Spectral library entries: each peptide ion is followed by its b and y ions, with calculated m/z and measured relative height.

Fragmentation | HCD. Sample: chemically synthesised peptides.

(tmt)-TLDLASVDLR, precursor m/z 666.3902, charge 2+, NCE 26
1157.6615 | 3 (b9)
1044.5775 | 83 (b8)
1001.5626 | 3 (y9)
929.5505 | 2 (b7)
888.4785 | 2 (y8)
830.4821 | 3 (b6)
773.4516 | 13 (y7)
743.4501 | 5 (b5)
672.4130 | 4 (b4)
660.3675 | 1 (y6)
559.3289 | 16 (b3)
444.3019 | 2 (b2)
331.2179 | 3 (b1)
288.2030 | 100 (y2)
175.1190 | 5 (y1)

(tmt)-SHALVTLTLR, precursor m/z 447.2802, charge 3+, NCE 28
886.5720 | 2 (y8)
815.5349 | 13 (y7)
737.4507 | 4 (b5)
702.4509 | 58 (y6)
638.3823 | 23 (b4)
603.3824 | 100 (y5)
525.2983 | 71 (b3)
502.3347 | 29 (y4)
454.2611 | 47 (b2)
419.7528 | 7 (b6++)
389.2507 | 24 (y3)
369.2290 | 16 (b5++)
351.7291 | 2 (y6++)
319.6948 | 80 (b4++)
317.2022 | 3 (b1)
302.1949 | 2 (y5++)
288.2030 | 3 (y2)
263.1528 | 91 (b3++)
227.6342 | 43 (b2++)
175.1190 | 8 (y1)

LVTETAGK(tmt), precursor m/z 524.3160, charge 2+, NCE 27
835.4723 | 51 (y6)
734.4246 | 19 (y5)
615.3348 | 7 (b6)
605.3820 | 80 (y4)
544.2977 | 9 (b5)
504.3343 | 69 (y3)
443.2500 | 6 (b4)
433.2972 | 100 (y2)
418.2398 | 38 (y6++)
376.2757 | 17 (y1)
314.2074 | 21 (b3)
303.1946 | 11 (y4++)
213.1598 | 37 (b2)

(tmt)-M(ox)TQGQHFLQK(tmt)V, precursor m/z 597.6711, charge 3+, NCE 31
1000.6141 | 8 (y6)
928.4508 | 8 (b6)
863.5552 | 64 (y5)
791.3919 | 54 (b5)
716.4868 | 100 (y4)
707.9039 | 5 (y10++)
663.3333 | 10 (b4)
658.8346 | 13 (b9++)
606.3119 | 5 (b3)
603.4027 | 67 (y3)
594.8053 | 31 (b8++)
593.3507 | 3 (y8++)
538.2632 | 56 (b7++)
500.8107 | 33 (y6++)
475.3441 | 31 (y2)
464.7290 | 92 (b6++)

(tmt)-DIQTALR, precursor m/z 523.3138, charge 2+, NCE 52
758.4246 | 1 (b5)
701.4304 | 11 (y6)
687.3875 | 9 (b4)
588.3464 | 3 (y5)
586.3398 | 34 (b3)
460.2878 | 4 (y4)
458.2812 | 39 (b2)
359.2401 | 5 (y3)
345.1971 | 90 (b1)
288.2030 | 6 (y2)
175.1190 | 100 (y1)

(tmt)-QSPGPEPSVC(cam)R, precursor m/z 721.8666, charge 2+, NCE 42
1085.5044 | 18 (y10)
1009.5152 | 6 (b8)
998.4724 | 37 (y9)
901.4196 | 12 (y8)
844.3982 | 8 (y7)
825.4304 | 31 (b6)
618.3028 | 84 (y5)
599.3350 | 31 (b4)
521.2501 | 6 (y4)
445.2608 | 70 (b2)
434.2180 | 6 (y3)
358.2288 | 100 (b1)
335.1496 | 9 (y2)
175.1190 | 54 (y1)

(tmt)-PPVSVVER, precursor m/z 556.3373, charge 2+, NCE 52
785.4516 | 10 (y7)
709.4446 | 7 (b5)
688.3988 | 3 (y6)
610.3762 | 45 (b4)
589.3304 | 7 (y5)
523.3442 | 19 (b3)
502.2984 | 3 (y4)
424.2757 | 2 (b2)
403.2299 | 8 (y3)
393.2294 | 1 (y7++)
327.2230 | 10 (b1)
304.1616 | 11 (y2)
175.1190 | 100 (y1)